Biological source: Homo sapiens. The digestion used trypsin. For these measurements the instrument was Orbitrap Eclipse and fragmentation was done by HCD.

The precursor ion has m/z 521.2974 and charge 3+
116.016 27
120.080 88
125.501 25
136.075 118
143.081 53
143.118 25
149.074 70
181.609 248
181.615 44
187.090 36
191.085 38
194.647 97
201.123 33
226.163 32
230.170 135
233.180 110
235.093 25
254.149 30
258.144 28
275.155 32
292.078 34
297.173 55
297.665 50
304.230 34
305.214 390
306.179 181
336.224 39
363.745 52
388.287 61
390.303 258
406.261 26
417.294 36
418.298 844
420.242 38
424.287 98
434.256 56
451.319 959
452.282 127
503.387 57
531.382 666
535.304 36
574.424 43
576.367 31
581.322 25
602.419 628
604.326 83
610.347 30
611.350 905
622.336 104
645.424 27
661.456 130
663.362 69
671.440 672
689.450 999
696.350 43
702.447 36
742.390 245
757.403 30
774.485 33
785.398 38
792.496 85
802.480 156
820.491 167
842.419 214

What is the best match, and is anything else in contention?
[+304.2071]-LLASMMC[+57.0215]K[+304.2071]
Confidence: 99%

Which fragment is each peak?
226.163 (y1++), 292.078 (MC[+57.0215] internal), 297.665 (y2-NH3++), 305.214 (intact tag), 306.179 (y2++), 390.303 (a1), 418.298 (b1), 451.319 (y1), 503.387 (a2), 531.382 (b2), 574.424 (a3), 602.419 (b3), 611.350 (y2), 661.456 (a4), 671.440 (b4-H2O), 689.450 (b4), 742.390 (y3), 792.496 (a5), 802.480 (b5-H2O), 820.491 (b5)